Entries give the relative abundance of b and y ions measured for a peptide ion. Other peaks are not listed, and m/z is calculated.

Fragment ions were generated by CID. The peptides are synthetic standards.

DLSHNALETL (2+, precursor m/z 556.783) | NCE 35
229.1183 2 b2
233.1496 43 y2
284.1297 1 b5^2+
316.1503 1 b3
362.1922 12 y3
376.1903 2 b7^2+
399.2112 1 y7^2+
440.7116 9 b8^2+
442.7273 2 y8^2+
453.2092 2 b4
475.2762 7 y4
491.2354 89 b9^2+
499.2693 4 y9^2+
546.3134 1 y5
567.2521 1 b5
638.2892 10 b6
660.3563 1 y6
751.3734 42 b7
797.4152 1 y7
880.4159 100 b8
884.4472 5 y8
981.4636 15 b9
997.5313 1 y9

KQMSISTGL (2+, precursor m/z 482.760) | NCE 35
189.1234 23 y2
238.1203 1 b4^2+
257.1608 3 b2
290.1711 19 y3
377.2031 73 y4
388.2013 22 b3
417.2129 20 b8^2+
475.2333 6 b4
490.2871 7 y5
577.3192 23 y6
588.3174 100 b5
675.3494 29 b6
708.3597 9 y7
776.3971 35 b7
833.4186 30 b8
836.4182 1 y8

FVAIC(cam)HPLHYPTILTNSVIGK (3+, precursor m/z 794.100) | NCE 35
247.1441 8 b2
309.1845 1 y6^2+
317.2183 7 y3
318.1812 15 b3
364.6811 1 b6^2+
413.2074 1 b7^2+
416.2504 3 y8^2+
416.2867 3 y4
431.2653 3 b4
472.7924 1 y9^2+
503.3188 4 y5
523.3162 1 y10^2+
538.2789 50 b9^2+
571.8426 42 y11^2+
591.2960 3 b5
617.3617 12 y6
619.8106 100 b10^2+
653.3743 33 y12^2+
668.3370 10 b11^2+
718.4094 64 y7
718.8608 64 b12^2+
721.9037 8 y13^2+
728.3549 24 b6
778.4457 8 y14^2+
825.4076 2 b7
826.9722 42 y15^2+
831.4935 61 y8
831.9449 61 b14^2+
938.4917 11 b8
939.4902 19 b16^2+
944.5775 23 y9
975.5169 97 y17^2+
983.0062 5 b17^2+
1032.5404 63 b18^2+
1045.6252 14 y10
1075.5505 40 b9
1117.5931 9 b20^2+
1142.6780 100 y11
1238.6139 49 b10
1305.7413 11 y12
1335.6666 1 b11
1436.7144 1 b12
1442.8002 4 y13
1549.7985 1 b13
1555.8843 1 y14
1652.9370 2 y15
1763.9302 1 b15
1789.9960 1 y16

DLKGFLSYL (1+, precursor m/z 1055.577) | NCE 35
295.1652 1 y2
357.2133 1 b3
382.1973 1 y3
414.2347 3 b4
561.3031 19 b5
642.3497 1 y5
674.3872 57 b6
699.3712 6 y6
761.4192 35 b7
827.4662 36 y7
924.4825 100 b8
940.5502 40 y8

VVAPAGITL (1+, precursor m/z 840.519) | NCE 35
270.1812 1 b3
346.2336 1 y3
367.2340 1 b4
403.2551 1 y4
438.2711 5 b5
474.2922 1 y5
495.2926 5 b6
571.3450 100 y6
608.3766 69 b7
642.3821 44 y7
709.4243 20 b8
741.4505 1 y8

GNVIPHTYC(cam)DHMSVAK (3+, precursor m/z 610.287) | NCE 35
172.0717 1 b2
218.1499 1 y2
268.1490 1 y5^2+
271.1401 12 b3
317.2183 1 y3
336.6785 2 y6^2+
360.1954 1 b7^2+
384.2242 6 b4
394.1920 1 y7^2+
404.2504 2 y4
441.7271 1 b8^2+
481.2769 1 b5
535.2908 2 y5
579.2559 2 b10^2+
618.3358 1 b6
647.7853 1 b11^2+
672.3497 1 y6
674.7923 6 y11^2+
713.3055 1 b12^2+
719.3835 1 b7
723.3187 100 y12^2+
779.8607 24 y13^2+
787.3767 1 y7
806.3558 1 b14^2+
829.3949 11 y14^2+
841.8743 4 b15^2+
882.4468 1 b8
886.4164 1 y15^2+
947.4073 1 y8
1042.4774 1 b9
1110.4707 1 y9
1157.5044 1 b10
1211.5183 1 y10
1348.5773 1 y11